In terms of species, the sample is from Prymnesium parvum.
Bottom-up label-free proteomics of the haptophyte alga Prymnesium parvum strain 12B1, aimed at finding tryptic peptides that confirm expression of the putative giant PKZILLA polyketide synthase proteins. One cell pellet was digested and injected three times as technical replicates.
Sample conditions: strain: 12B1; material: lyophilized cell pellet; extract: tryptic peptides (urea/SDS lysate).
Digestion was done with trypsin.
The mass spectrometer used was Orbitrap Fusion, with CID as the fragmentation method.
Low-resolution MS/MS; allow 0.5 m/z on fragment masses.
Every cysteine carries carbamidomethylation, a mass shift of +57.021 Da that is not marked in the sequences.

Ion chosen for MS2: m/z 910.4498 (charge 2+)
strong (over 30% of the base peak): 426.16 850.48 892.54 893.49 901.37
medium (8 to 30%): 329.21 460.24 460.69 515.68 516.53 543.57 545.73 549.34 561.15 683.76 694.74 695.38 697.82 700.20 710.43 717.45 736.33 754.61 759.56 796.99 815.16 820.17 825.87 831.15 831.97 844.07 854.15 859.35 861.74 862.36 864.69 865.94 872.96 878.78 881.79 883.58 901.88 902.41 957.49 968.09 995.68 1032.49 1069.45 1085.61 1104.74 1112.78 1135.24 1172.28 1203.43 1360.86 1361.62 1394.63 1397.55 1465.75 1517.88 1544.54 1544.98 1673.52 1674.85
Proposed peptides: {"RPGDVAVVYGACDLAEK": "confident"}
Chemical formula: C78H126N22O26S; Theoretical neutral mass: 1818.8934 Da; Precursor mass error: -4.6 ppm; Cleavages seen: 6 of 16; Source protein: UDP-glucose 4-epimerase (AB1Y20_008199, A0AB34IWI2); Residues: 295-311; Stretches of unproven order: R1-D4, V5-V7, V8-Y9, G10-A11, C12-D13, L14-A15, E16-K17
Marked peaks:
| m/z | ion |
|---|---|
| 460.24 | y4 |
| 1394.63 | y13 |
| 697.82 | y13++ |
| 426.16 | b4 |
| 695.38 | b7 |
| 957.49 | b9 |
| 1085.61 | b11 |
| 1544.54 | b15 |
| 329.21 | y3-H2O |
| 901.37 | p-H2O++ |